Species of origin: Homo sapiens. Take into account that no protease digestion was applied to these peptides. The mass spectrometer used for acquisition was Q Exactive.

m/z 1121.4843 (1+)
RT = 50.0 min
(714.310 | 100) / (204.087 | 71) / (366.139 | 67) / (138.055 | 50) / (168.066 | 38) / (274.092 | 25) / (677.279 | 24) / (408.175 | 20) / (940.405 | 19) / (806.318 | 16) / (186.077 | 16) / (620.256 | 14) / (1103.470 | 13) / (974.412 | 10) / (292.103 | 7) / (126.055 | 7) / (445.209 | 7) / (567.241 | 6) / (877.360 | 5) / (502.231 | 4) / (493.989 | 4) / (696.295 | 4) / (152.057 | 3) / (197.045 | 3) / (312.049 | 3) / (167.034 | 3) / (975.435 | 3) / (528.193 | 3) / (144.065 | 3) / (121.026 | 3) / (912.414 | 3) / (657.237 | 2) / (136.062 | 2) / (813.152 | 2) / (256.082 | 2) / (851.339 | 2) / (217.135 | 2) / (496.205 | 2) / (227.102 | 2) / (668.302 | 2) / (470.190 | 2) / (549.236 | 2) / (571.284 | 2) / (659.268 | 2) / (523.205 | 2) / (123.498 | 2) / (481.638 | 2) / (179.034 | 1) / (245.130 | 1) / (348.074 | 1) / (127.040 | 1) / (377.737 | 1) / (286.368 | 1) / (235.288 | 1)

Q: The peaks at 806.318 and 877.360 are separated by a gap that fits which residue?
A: The gap amounts to 71.042; the matching residue is alanine (A) at residue mass 71.037.

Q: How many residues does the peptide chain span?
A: Length: 10 residues.

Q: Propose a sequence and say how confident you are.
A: FPAEGPDPEY
Probability: 0.99

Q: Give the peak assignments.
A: y3 at 408.175 | y4 at 523.205 | y5 at 620.256 | y6 at 677.279 | y7 at 806.318 | y8 at 877.360 | y9 at 974.412 | b2 at 245.130 | b4 at 445.209 | b5 at 502.231 | b7 at 714.310 | b9 at 940.405 | y6-H2O at 659.268 | b7-H2O at 696.295 | a2 at 217.135 | a9 at 912.414 | prec-H2O at 1103.470 | internal PE at 227.102 | internal PAEGPD at 567.241

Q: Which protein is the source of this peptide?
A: Eukaryotic translation initiation factor 2-alpha kinase 1 (EIF2AK1, Q9BQI3), residues 29 to 38.

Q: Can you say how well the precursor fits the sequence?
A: Theory gives m/z 1121.4786; the error is then +5.1 ppm.

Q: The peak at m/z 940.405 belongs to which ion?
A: The signal at m/z 940.405 corresponds to b9, namely the first 9 residues (FPAEGPDPE), charge 1+.